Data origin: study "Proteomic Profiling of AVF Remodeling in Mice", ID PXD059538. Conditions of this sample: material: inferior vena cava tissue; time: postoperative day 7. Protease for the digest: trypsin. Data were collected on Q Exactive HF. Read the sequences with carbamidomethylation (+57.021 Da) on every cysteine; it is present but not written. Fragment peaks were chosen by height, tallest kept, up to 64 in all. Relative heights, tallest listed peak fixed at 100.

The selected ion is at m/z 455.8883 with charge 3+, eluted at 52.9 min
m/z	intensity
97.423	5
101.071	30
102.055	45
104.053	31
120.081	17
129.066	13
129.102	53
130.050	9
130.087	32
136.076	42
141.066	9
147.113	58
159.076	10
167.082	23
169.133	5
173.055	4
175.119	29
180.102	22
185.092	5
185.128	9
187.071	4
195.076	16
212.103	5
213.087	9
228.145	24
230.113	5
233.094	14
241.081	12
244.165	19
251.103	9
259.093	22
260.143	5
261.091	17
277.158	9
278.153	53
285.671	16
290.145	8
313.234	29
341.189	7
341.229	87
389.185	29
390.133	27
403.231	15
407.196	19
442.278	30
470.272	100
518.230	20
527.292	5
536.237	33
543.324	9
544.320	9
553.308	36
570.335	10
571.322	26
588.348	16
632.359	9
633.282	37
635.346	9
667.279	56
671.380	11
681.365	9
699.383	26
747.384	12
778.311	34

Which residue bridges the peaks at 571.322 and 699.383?
A difference of 128.061 is observed; it matches glutamine (Q), residue mass 128.059.

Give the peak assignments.
y1 +K = 147.11, y2 +M = 278.15, y3 +E = 407.20, y4 +E = 536.24, y5 +M = 667.28, b2 +RA = 228.15, b3 +L = 341.23, b4 +E = 470.27, b5 +T = 571.32, b6 +Q = 699.38, y1-H2O = 129.10, y1-NH3 = 130.09, y2-H2O = 260.14, y3-H2O = 389.19, y4-H2O = 518.23, y6-NH3 = 778.31, b5-H2O = 553.31, b5-H2O++ = 277.16, b6-H2O = 681.37, b6-H2O++ = 341.19, a3 = 313.23, a4 = 442.28, a5 = 543.32, a6 = 671.38, int AL = 185.13, int TQ-H2O = 212.10, int TQ = 230.11, int ME-CO = 233.09, int EE-H2O = 241.08, int EE = 259.09, int ME = 261.09, int MEE = 390.13, Q immonium = 101.07, E immonium = 102.06, M immonium = 104.05

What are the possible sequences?
RALETQMEEMK
ID confidence: 0.99

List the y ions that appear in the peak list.
y1, y2, y3, y4 and y5.

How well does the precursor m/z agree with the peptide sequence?
Error in ppm: +0.2 (calculated m/z 455.8882).